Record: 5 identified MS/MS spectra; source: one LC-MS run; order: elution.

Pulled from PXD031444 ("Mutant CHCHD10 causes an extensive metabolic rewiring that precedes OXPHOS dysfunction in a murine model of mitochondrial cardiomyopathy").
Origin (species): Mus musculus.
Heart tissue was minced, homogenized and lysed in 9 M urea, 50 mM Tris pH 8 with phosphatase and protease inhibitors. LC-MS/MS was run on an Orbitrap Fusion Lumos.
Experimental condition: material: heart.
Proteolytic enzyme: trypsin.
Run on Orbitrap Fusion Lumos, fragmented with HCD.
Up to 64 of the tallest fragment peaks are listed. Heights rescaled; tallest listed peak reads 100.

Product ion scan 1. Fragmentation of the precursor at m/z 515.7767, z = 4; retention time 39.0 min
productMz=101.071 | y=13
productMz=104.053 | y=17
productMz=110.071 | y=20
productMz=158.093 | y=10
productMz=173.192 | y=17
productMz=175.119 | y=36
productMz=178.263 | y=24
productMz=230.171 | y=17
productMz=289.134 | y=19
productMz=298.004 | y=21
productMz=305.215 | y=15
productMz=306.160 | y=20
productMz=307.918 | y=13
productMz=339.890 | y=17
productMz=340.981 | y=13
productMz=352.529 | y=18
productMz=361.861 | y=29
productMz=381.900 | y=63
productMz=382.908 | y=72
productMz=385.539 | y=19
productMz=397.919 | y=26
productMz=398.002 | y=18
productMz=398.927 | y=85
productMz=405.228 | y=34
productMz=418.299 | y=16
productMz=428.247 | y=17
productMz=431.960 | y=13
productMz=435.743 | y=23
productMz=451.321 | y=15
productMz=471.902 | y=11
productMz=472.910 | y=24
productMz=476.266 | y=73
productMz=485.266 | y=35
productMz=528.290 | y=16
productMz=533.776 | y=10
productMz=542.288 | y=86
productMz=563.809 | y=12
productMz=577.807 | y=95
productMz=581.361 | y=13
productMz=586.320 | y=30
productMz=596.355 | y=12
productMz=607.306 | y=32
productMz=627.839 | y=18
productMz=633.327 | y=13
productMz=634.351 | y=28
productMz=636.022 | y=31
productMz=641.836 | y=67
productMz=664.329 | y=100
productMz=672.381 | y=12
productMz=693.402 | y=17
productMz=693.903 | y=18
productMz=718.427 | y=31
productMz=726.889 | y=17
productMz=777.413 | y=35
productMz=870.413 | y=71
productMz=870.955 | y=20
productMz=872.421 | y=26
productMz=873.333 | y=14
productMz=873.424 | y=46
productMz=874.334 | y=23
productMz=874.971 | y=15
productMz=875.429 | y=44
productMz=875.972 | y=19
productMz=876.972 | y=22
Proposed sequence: [TMTpro]-LYHHNNAQLGMAVMR selected as M+1
How sure: very likely, 90%
Mods: a TMTpro tag on the N-terminus; Matched intensity: 47%; Bonds covered: 14 of 14
Fragment assignments:
productMz=101.071 | y=13 | annotation=imm(Q)
productMz=104.053 | y=17 | annotation=imm(M)
productMz=110.071 | y=20 | annotation=imm(H)
productMz=158.093 | y=10 | annotation=y1-NH3
productMz=173.192 | y=17 | annotation=n/a
productMz=175.119 | y=36 | annotation=y1
productMz=178.263 | y=24 | annotation=n/a
productMz=230.171 | y=17 | annotation=n/a
productMz=289.134 | y=19 | annotation=y2-NH3
productMz=298.004 | y=21 | annotation=n/a
productMz=305.215 | y=15 | annotation=tag ion
productMz=306.160 | y=20 | annotation=y2
productMz=307.918 | y=13 | annotation=n/a
productMz=339.890 | y=17 | annotation=n/a
productMz=340.981 | y=13 | annotation=n/a
productMz=352.529 | y=18 | annotation=n/a
productMz=361.861 | y=29 | annotation=b6+++
productMz=381.900 | y=63 | annotation=n/a
productMz=382.908 | y=72 | annotation=n/a
productMz=385.539 | y=19 | annotation=b7+++
productMz=397.919 | y=26 | annotation=n/a
productMz=398.002 | y=18 | annotation=n/a
productMz=398.927 | y=85 | annotation=n/a
productMz=405.228 | y=34 | annotation=y3
productMz=418.299 | y=16 | annotation=b1
productMz=428.247 | y=17 | annotation=b4++
productMz=431.960 | y=13 | annotation=n/a
productMz=435.743 | y=23 | annotation=n/a
productMz=451.321 | y=15 | annotation=n/a
productMz=471.902 | y=11 | annotation=n/a
productMz=472.910 | y=24 | annotation=n/a
productMz=476.266 | y=73 | annotation=y4
productMz=485.266 | y=35 | annotation=b5++
productMz=528.290 | y=16 | annotation=n/a
productMz=533.776 | y=10 | annotation=b6-NH3++
productMz=542.288 | y=86 | annotation=b6++
productMz=563.809 | y=12 | annotation=n/a
productMz=577.807 | y=95 | annotation=b7++
productMz=581.361 | y=13 | annotation=b2
productMz=586.320 | y=30 | annotation=n/a
productMz=596.355 | y=12 | annotation=n/a
productMz=607.306 | y=32 | annotation=y5
productMz=627.839 | y=18 | annotation=n/a
productMz=633.327 | y=13 | annotation=b8-NH3++
productMz=634.351 | y=28 | annotation=n/a
productMz=636.022 | y=31 | annotation=n/a
productMz=641.836 | y=67 | annotation=b8++
productMz=664.329 | y=100 | annotation=y6
productMz=672.381 | y=12 | annotation=n/a
productMz=693.402 | y=17 | annotation=n/a
productMz=693.903 | y=18 | annotation=n/a
productMz=718.427 | y=31 | annotation=b3
productMz=726.889 | y=17 | annotation=b10++
productMz=777.413 | y=35 | annotation=y7
productMz=870.413 | y=71 | annotation=n/a
productMz=870.955 | y=20 | annotation=n/a
productMz=872.421 | y=26 | annotation=n/a
productMz=873.333 | y=14 | annotation=n/a
productMz=873.424 | y=46 | annotation=n/a
productMz=874.334 | y=23 | annotation=n/a
productMz=874.971 | y=15 | annotation=n/a
productMz=875.429 | y=44 | annotation=n/a
productMz=875.972 | y=19 | annotation=n/a
productMz=876.972 | y=22 | annotation=n/a

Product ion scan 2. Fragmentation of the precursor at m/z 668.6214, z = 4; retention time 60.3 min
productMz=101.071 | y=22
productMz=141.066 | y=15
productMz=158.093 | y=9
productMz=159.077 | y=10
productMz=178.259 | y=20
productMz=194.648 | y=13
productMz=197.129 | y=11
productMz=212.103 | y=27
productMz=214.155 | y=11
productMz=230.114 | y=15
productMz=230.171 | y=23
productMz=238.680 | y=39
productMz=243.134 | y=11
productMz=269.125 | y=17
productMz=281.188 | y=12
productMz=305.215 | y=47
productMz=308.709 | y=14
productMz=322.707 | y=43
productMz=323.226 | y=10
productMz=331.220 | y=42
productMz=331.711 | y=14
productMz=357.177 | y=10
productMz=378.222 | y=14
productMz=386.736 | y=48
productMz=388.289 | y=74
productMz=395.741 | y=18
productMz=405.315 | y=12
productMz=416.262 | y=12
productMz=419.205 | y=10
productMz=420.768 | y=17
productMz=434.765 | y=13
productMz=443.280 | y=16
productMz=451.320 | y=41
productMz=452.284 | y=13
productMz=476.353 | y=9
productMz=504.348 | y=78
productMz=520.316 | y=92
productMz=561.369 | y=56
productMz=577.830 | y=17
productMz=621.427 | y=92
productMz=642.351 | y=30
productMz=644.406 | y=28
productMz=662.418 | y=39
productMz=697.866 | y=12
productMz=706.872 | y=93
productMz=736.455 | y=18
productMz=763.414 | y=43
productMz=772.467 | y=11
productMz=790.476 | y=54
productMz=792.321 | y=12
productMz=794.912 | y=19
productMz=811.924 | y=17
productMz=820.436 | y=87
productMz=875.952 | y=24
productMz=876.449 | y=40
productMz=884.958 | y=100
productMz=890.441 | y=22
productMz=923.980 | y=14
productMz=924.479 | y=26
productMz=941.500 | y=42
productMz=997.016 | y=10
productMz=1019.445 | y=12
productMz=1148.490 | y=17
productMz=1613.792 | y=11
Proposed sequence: K[TMTpro]AGTQIENIEEDFRDGLK[TMTpro]
How sure: near certain, 99%
Mods: a TMTpro tag on K1 and a TMTpro tag on K18; Matched intensity: 74%; Bonds covered: 14 of 17
Fragment assignments:
productMz=101.071 | y=22 | annotation=imm(Q)
productMz=141.066 | y=15 | annotation=internal-GT-H2O
productMz=158.093 | y=9 | annotation=n/a
productMz=159.077 | y=10 | annotation=internal-GT
productMz=178.259 | y=20 | annotation=n/a
productMz=194.648 | y=13 | annotation=n/a
productMz=197.129 | y=11 | annotation=n/a
productMz=212.103 | y=27 | annotation=internal-TQ-H2O
productMz=214.155 | y=11 | annotation=n/a
productMz=230.114 | y=15 | annotation=internal-TQ
productMz=230.171 | y=23 | annotation=n/a
productMz=238.680 | y=39 | annotation=n/a
productMz=243.134 | y=11 | annotation=internal-IE
productMz=269.125 | y=17 | annotation=n/a
productMz=281.188 | y=12 | annotation=b3++
productMz=305.215 | y=47 | annotation=tag ion
productMz=308.709 | y=14 | annotation=n/a
productMz=322.707 | y=43 | annotation=b4-H2O++
productMz=323.226 | y=10 | annotation=n/a
productMz=331.220 | y=42 | annotation=n/a
productMz=331.711 | y=14 | annotation=b4++
productMz=357.177 | y=10 | annotation=internal-IEN
productMz=378.222 | y=14 | annotation=n/a
productMz=386.736 | y=48 | annotation=b5-H2O++
productMz=388.289 | y=74 | annotation=n/a
productMz=395.741 | y=18 | annotation=b5++
productMz=405.315 | y=12 | annotation=a1
productMz=416.262 | y=12 | annotation=n/a
productMz=419.205 | y=10 | annotation=internal-DFR
productMz=420.768 | y=17 | annotation=n/a
productMz=434.765 | y=13 | annotation=n/a
productMz=443.280 | y=16 | annotation=b6-H2O++
productMz=451.320 | y=41 | annotation=y1
productMz=452.284 | y=13 | annotation=b6++
productMz=476.353 | y=9 | annotation=a2
productMz=504.348 | y=78 | annotation=b2
productMz=520.316 | y=92 | annotation=y6++
productMz=561.369 | y=56 | annotation=b3
productMz=577.830 | y=17 | annotation=y7++
productMz=621.427 | y=92 | annotation=y3
productMz=642.351 | y=30 | annotation=y8++
productMz=644.406 | y=28 | annotation=b4-H2O
productMz=662.418 | y=39 | annotation=b4
productMz=697.866 | y=12 | annotation=y9-H2O++
productMz=706.872 | y=93 | annotation=y9++
productMz=736.455 | y=18 | annotation=y4
productMz=763.414 | y=43 | annotation=y10++
productMz=772.467 | y=11 | annotation=b5-H2O
productMz=790.476 | y=54 | annotation=b5
productMz=792.321 | y=12 | annotation=n/a
productMz=794.912 | y=19 | annotation=n/a
productMz=811.924 | y=17 | annotation=y11-NH3++
productMz=820.436 | y=87 | annotation=y11++
productMz=875.952 | y=24 | annotation=y12-H2O++
productMz=876.449 | y=40 | annotation=y12-NH3++
productMz=884.958 | y=100 | annotation=y12++
productMz=890.441 | y=22 | annotation=n/a
productMz=923.980 | y=14 | annotation=n/a
productMz=924.479 | y=26 | annotation=n/a
productMz=941.500 | y=42 | annotation=y13++
productMz=997.016 | y=10 | annotation=y14-NH3++
productMz=1019.445 | y=12 | annotation=n/a
productMz=1148.490 | y=17 | annotation=n/a
productMz=1613.792 | y=11 | annotation=n/a

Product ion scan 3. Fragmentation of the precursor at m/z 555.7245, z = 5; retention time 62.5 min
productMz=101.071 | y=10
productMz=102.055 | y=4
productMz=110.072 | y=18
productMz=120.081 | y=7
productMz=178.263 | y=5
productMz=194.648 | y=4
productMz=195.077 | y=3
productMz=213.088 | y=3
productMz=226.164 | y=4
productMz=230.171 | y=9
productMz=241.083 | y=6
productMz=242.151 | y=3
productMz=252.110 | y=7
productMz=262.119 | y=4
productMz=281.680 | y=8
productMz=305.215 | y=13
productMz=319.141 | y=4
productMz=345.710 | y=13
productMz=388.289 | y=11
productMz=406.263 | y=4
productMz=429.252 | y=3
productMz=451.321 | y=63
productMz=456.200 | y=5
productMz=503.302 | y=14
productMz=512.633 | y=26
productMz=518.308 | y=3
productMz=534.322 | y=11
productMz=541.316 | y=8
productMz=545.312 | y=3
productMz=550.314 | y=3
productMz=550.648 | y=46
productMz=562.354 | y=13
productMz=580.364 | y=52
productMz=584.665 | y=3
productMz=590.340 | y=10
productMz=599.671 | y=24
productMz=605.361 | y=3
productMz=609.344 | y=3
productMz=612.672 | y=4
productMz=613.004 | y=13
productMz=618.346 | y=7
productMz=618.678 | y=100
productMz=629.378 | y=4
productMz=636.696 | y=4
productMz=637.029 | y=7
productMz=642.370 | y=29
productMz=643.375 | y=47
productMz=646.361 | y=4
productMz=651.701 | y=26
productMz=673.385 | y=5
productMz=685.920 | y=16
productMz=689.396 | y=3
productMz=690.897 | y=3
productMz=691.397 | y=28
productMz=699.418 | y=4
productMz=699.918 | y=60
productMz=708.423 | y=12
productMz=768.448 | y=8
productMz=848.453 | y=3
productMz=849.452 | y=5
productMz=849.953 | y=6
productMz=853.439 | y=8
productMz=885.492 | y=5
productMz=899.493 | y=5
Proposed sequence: [TMTpro]-TQFGDK[TMTpro]IHNFGVIQEK[TMTpro] selected as M+1
How sure: very likely, 95%
Close rivals: [TMTpro]-TQFGDK[TMTpro]IHN[Deamidated]FGVIQEK[TMTpro] (long shot, 5%)
The 1 Da shift has two readings: isotope or deamidation.
Mods: a TMTpro tag on the N-terminus, a TMTpro tag on K6 and a TMTpro tag on K16; Matched intensity: 74%; Bonds covered: 13 of 15
Fragment assignments for the leading candidate:
productMz=101.071 | y=10 | annotation=imm(Q)
productMz=102.055 | y=4 | annotation=imm(E)
productMz=110.072 | y=18 | annotation=imm(H)
productMz=120.081 | y=7 | annotation=imm(F)
productMz=178.263 | y=5 | annotation=n/a
productMz=194.648 | y=4 | annotation=n/a
productMz=195.077 | y=3 | annotation=n/a
productMz=213.088 | y=3 | annotation=n/a
productMz=226.164 | y=4 | annotation=y1++
productMz=230.171 | y=9 | annotation=n/a
productMz=241.083 | y=6 | annotation=n/a
productMz=242.151 | y=3 | annotation=internal-IQ
productMz=252.110 | y=7 | annotation=internal-HN
productMz=262.119 | y=4 | annotation=internal-NF
productMz=281.680 | y=8 | annotation=y2-H2O++
productMz=305.215 | y=13 | annotation=tag ion
productMz=319.141 | y=4 | annotation=internal-NFG
productMz=345.710 | y=13 | annotation=y3-H2O++
productMz=388.289 | y=11 | annotation=n/a
productMz=406.263 | y=4 | annotation=b1
productMz=429.252 | y=3 | annotation=n/a
productMz=451.321 | y=63 | annotation=y1
productMz=456.200 | y=5 | annotation=internal-HNFG
productMz=503.302 | y=14 | annotation=n/a
productMz=512.633 | y=26 | annotation=b8+++
productMz=518.308 | y=3 | annotation=n/a
productMz=534.322 | y=11 | annotation=b2
productMz=541.316 | y=8 | annotation=n/a
productMz=545.312 | y=3 | annotation=n/a
productMz=550.314 | y=3 | annotation=n/a
productMz=550.648 | y=46 | annotation=b9+++
productMz=562.354 | y=13 | annotation=y2-H2O
productMz=580.364 | y=52 | annotation=y2
productMz=584.665 | y=3 | annotation=n/a
productMz=590.340 | y=10 | annotation=n/a
productMz=599.671 | y=24 | annotation=b10+++
productMz=605.361 | y=3 | annotation=internal-GDK[TMTpro]
productMz=609.344 | y=3 | annotation=n/a
productMz=612.672 | y=4 | annotation=n/a
productMz=613.004 | y=13 | annotation=n/a
productMz=618.346 | y=7 | annotation=n/a
productMz=618.678 | y=100 | annotation=b11+++
productMz=629.378 | y=4 | annotation=n/a
productMz=636.696 | y=4 | annotation=n/a
productMz=637.029 | y=7 | annotation=n/a
productMz=642.370 | y=29 | annotation=n/a
productMz=643.375 | y=47 | annotation=b6++
productMz=646.361 | y=4 | annotation=n/a
productMz=651.701 | y=26 | annotation=b12+++
productMz=673.385 | y=5 | annotation=n/a
productMz=685.920 | y=16 | annotation=n/a
productMz=689.396 | y=3 | annotation=b13+++
productMz=690.897 | y=3 | annotation=n/a
productMz=691.397 | y=28 | annotation=y3-NH3
productMz=699.418 | y=4 | annotation=n/a
productMz=699.918 | y=60 | annotation=b7++
productMz=708.423 | y=12 | annotation=y3
productMz=768.448 | y=8 | annotation=b8++
productMz=848.453 | y=3 | annotation=n/a
productMz=849.452 | y=5 | annotation=n/a
productMz=849.953 | y=6 | annotation=n/a
productMz=853.439 | y=8 | annotation=b5
productMz=885.492 | y=5 | annotation=n/a
productMz=899.493 | y=5 | annotation=n/a

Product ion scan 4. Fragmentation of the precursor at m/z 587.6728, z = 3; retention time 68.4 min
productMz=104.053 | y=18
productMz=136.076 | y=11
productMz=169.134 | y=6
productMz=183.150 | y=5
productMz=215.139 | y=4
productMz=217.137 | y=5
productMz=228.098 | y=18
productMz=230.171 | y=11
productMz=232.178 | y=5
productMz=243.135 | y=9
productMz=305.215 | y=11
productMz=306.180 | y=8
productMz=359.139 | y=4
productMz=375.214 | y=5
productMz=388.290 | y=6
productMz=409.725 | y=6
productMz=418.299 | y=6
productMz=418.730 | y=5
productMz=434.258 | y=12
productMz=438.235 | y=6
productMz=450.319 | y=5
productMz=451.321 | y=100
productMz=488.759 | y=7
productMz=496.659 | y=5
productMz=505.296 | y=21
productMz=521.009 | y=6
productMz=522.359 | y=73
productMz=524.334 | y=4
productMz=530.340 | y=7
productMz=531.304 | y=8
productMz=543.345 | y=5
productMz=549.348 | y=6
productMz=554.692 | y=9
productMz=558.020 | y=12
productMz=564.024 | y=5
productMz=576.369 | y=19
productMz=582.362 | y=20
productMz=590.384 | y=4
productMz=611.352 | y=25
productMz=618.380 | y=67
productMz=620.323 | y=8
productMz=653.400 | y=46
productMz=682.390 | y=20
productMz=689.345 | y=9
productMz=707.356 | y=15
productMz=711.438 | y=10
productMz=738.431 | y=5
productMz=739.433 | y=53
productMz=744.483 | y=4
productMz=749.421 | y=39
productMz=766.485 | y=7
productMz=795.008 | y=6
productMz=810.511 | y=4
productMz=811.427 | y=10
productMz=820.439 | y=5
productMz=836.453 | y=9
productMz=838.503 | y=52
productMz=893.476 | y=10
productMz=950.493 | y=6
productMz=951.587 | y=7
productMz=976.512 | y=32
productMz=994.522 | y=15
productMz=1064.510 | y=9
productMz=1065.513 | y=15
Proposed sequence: [TMTpro]-EALMSGTLMAK[TMTpro] selected as M+1
How sure: near certain, 99%
Mods: a TMTpro tag on the N-terminus and a TMTpro tag on K11; Matched intensity: 49%; Bonds covered: 10 of 10
Fragment assignments:
productMz=104.053 | y=18 | annotation=imm(M)
productMz=136.076 | y=11 | annotation=n/a
productMz=169.134 | y=6 | annotation=n/a
productMz=183.150 | y=5 | annotation=n/a
productMz=215.139 | y=4 | annotation=internal-TL
productMz=217.137 | y=5 | annotation=n/a
productMz=228.098 | y=18 | annotation=n/a
productMz=230.171 | y=11 | annotation=n/a
productMz=232.178 | y=5 | annotation=n/a
productMz=243.135 | y=9 | annotation=n/a
productMz=305.215 | y=11 | annotation=tag ion
productMz=306.180 | y=8 | annotation=n/a
productMz=359.139 | y=4 | annotation=n/a
productMz=375.214 | y=5 | annotation=n/a
productMz=388.290 | y=6 | annotation=n/a
productMz=409.725 | y=6 | annotation=n/a
productMz=418.299 | y=6 | annotation=n/a
productMz=418.730 | y=5 | annotation=n/a
productMz=434.258 | y=12 | annotation=b1
productMz=438.235 | y=6 | annotation=n/a
productMz=450.319 | y=5 | annotation=n/a
productMz=451.321 | y=100 | annotation=y1
productMz=488.759 | y=7 | annotation=n/a
productMz=496.659 | y=5 | annotation=n/a
productMz=505.296 | y=21 | annotation=b2
productMz=521.009 | y=6 | annotation=n/a
productMz=522.359 | y=73 | annotation=y2
productMz=524.334 | y=4 | annotation=n/a
productMz=530.340 | y=7 | annotation=n/a
productMz=531.304 | y=8 | annotation=n/a
productMz=543.345 | y=5 | annotation=n/a
productMz=549.348 | y=6 | annotation=n/a
productMz=554.692 | y=9 | annotation=n/a
productMz=558.020 | y=12 | annotation=n/a
productMz=564.024 | y=5 | annotation=n/a
productMz=576.369 | y=19 | annotation=n/a
productMz=582.362 | y=20 | annotation=n/a
productMz=590.384 | y=4 | annotation=a3
productMz=611.352 | y=25 | annotation=n/a
productMz=618.380 | y=67 | annotation=b3
productMz=620.323 | y=8 | annotation=n/a
productMz=653.400 | y=46 | annotation=y3
productMz=682.390 | y=20 | annotation=n/a
productMz=689.345 | y=9 | annotation=n/a
productMz=707.356 | y=15 | annotation=n/a
productMz=711.438 | y=10 | annotation=n/a
productMz=738.431 | y=5 | annotation=n/a
productMz=739.433 | y=53 | annotation=n/a
productMz=744.483 | y=4 | annotation=n/a
productMz=749.421 | y=39 | annotation=b4
productMz=766.485 | y=7 | annotation=y4
productMz=795.008 | y=6 | annotation=n/a
productMz=810.511 | y=4 | annotation=n/a
productMz=811.427 | y=10 | annotation=n/a
productMz=820.439 | y=5 | annotation=n/a
productMz=836.453 | y=9 | annotation=b5
productMz=838.503 | y=52 | annotation=n/a
productMz=893.476 | y=10 | annotation=b6
productMz=950.493 | y=6 | annotation=n/a
productMz=951.587 | y=7 | annotation=n/a
productMz=976.512 | y=32 | annotation=b7-H2O
productMz=994.522 | y=15 | annotation=b7
productMz=1064.510 | y=9 | annotation=n/a
productMz=1065.513 | y=15 | annotation=n/a

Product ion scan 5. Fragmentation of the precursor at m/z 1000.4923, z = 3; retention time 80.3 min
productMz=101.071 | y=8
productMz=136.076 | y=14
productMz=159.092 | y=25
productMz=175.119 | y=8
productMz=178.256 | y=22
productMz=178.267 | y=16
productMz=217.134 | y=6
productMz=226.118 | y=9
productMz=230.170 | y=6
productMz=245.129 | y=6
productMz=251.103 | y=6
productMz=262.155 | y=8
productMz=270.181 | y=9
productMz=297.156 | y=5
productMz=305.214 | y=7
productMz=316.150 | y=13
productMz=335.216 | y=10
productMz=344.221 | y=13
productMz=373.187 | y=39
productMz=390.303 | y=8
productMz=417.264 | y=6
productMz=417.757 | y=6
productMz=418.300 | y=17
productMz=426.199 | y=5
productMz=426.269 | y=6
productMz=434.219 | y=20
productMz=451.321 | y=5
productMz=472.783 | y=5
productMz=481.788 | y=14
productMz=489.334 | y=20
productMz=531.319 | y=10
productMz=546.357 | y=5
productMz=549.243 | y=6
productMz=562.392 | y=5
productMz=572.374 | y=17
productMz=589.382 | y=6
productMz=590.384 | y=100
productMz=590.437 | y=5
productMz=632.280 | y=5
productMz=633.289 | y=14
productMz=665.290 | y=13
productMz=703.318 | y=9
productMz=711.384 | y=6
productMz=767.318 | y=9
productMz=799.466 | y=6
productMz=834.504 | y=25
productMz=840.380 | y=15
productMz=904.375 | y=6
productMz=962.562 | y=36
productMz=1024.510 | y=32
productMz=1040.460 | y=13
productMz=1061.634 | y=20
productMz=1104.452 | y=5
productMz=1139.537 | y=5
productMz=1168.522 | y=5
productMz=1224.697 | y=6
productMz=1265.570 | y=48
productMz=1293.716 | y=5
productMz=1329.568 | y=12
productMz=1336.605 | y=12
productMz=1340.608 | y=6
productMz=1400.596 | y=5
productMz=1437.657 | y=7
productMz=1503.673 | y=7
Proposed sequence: [TMTpro]-IATPFQVYSWTAPQAEHAM[Oxidation]DC[Carbamidomethyl]VR selected as M+1
How sure: near certain, 99%
Mods: a TMTpro tag on the N-terminus, oxidation on M19 and carbamidomethylation on C21; Matched intensity: 73%; Bonds covered: 15 of 22
Fragment assignments:
productMz=101.071 | y=8 | annotation=imm(Q)
productMz=136.076 | y=14 | annotation=imm(Y)
productMz=159.092 | y=25 | annotation=imm(W)
productMz=175.119 | y=8 | annotation=y1
productMz=178.256 | y=22 | annotation=n/a
productMz=178.267 | y=16 | annotation=n/a
productMz=217.134 | y=6 | annotation=internal-PF-CO
productMz=226.118 | y=9 | annotation=internal-PQ
productMz=230.170 | y=6 | annotation=n/a
productMz=245.129 | y=6 | annotation=internal-PF
productMz=251.103 | y=6 | annotation=internal-YS
productMz=262.155 | y=8 | annotation=n/a
productMz=270.181 | y=9 | annotation=n/a
productMz=297.156 | y=5 | annotation=internal-APQ
productMz=305.214 | y=7 | annotation=tag ion
productMz=316.150 | y=13 | annotation=n/a
productMz=335.216 | y=10 | annotation=n/a
productMz=344.221 | y=13 | annotation=n/a
productMz=373.187 | y=39 | annotation=internal-PFQ
productMz=390.303 | y=8 | annotation=a1
productMz=417.264 | y=6 | annotation=n/a
productMz=417.757 | y=6 | annotation=n/a
productMz=418.300 | y=17 | annotation=b1
productMz=426.199 | y=5 | annotation=internal-PQAE
productMz=426.269 | y=6 | annotation=n/a
productMz=434.219 | y=20 | annotation=y3
productMz=451.321 | y=5 | annotation=n/a
productMz=472.783 | y=5 | annotation=n/a
productMz=481.788 | y=14 | annotation=n/a
productMz=489.334 | y=20 | annotation=b2
productMz=531.319 | y=10 | annotation=n/a
productMz=546.357 | y=5 | annotation=n/a
productMz=549.243 | y=6 | annotation=y4
productMz=562.392 | y=5 | annotation=a3
productMz=572.374 | y=17 | annotation=b3-H2O
productMz=589.382 | y=6 | annotation=n/a
productMz=590.384 | y=100 | annotation=b3
productMz=590.437 | y=5 | annotation=n/a
productMz=632.280 | y=5 | annotation=y5-CH4SO
productMz=633.289 | y=14 | annotation=y11-CH4SO++
productMz=665.290 | y=13 | annotation=y11++
productMz=703.318 | y=9 | annotation=y6-CH4SO
productMz=711.384 | y=6 | annotation=n/a
productMz=767.318 | y=9 | annotation=y6
productMz=799.466 | y=6 | annotation=n/a
productMz=834.504 | y=25 | annotation=b5
productMz=840.380 | y=15 | annotation=y7-CH4SO
productMz=904.375 | y=6 | annotation=y7
productMz=962.562 | y=36 | annotation=b6
productMz=1024.510 | y=32 | annotation=n/a
productMz=1040.460 | y=13 | annotation=y9-CH4SO
productMz=1061.634 | y=20 | annotation=b7
productMz=1104.452 | y=5 | annotation=y9
productMz=1139.537 | y=5 | annotation=n/a
productMz=1168.522 | y=5 | annotation=y10-CH4SO
productMz=1224.697 | y=6 | annotation=b8
productMz=1265.570 | y=48 | annotation=y11-CH4SO
productMz=1293.716 | y=5 | annotation=b9-H2O
productMz=1329.568 | y=12 | annotation=y11
productMz=1336.605 | y=12 | annotation=y12-CH4SO
productMz=1340.608 | y=6 | annotation=n/a
productMz=1400.596 | y=5 | annotation=y12
productMz=1437.657 | y=7 | annotation=y13-CH4SO
productMz=1503.673 | y=7 | annotation=n/a